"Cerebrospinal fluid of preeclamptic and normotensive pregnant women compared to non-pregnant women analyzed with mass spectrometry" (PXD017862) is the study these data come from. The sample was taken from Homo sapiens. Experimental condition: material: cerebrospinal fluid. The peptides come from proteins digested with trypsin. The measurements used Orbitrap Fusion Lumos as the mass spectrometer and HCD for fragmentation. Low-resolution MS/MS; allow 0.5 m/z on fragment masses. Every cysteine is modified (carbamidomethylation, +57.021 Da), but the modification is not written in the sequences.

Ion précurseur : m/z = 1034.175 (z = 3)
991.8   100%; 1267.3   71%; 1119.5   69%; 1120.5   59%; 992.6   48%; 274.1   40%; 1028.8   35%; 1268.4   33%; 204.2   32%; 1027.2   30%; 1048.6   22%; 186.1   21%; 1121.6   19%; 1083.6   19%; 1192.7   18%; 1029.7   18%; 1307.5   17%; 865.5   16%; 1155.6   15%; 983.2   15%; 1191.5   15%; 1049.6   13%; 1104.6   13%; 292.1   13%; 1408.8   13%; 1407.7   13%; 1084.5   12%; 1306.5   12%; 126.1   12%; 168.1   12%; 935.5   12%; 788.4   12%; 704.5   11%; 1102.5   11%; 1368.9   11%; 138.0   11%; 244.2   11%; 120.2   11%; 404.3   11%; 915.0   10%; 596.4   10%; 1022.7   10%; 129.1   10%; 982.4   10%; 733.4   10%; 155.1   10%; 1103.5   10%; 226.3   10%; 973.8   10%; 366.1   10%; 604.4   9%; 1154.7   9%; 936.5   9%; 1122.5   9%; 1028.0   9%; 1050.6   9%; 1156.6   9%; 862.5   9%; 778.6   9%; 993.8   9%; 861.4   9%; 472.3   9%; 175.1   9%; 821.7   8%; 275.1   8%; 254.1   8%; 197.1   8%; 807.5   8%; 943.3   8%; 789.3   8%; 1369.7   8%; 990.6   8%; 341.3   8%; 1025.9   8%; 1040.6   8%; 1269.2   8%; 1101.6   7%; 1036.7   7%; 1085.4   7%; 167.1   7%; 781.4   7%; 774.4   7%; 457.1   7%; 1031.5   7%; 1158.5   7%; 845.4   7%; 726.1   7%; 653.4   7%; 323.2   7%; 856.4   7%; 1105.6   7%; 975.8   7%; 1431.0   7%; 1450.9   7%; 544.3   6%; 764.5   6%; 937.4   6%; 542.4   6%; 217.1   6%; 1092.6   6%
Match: KLSENTDFLAPGVSSFTDSNQQ[Deamidated]ESITKR 0.55; alternatively KLSENTDFLAPGVSSFTDSNQ[Deamidated]QESITKR 0.40
From protein: SPARC-like protein 1 (SPARCL1, Q14515); Protein positions: 133-160; Observed mass: 3099.503 Da
Fragment matches (best match): 991.8 y18++ or y27+++, 1119.5 b10, 1120.5 b10 M+1, 1027.2 y19++, 1048.6 b9, 1083.6 y20++, 1191.5 y10, 1049.6 b9 M+1, 1104.6 y9, 1408.8 y12 M+1, 1407.7 y12, 1306.5 y11, 935.5 b8, 788.4 b7, 704.5 y12++, 1102.5 b10-NH3, 120.2 F immonium, 404.3 y3, 596.4 y10++, 733.4 y6, 1103.5 b10-NH3 M+1, 604.4 y5, 862.5 y7, 175.1 y1, 821.7 y14++, 943.3 y17++, 990.6 y8, 1101.6 b10-H2O, 1031.5 b9-NH3, 845.4 y7-NH3, 1105.6 y9 M+1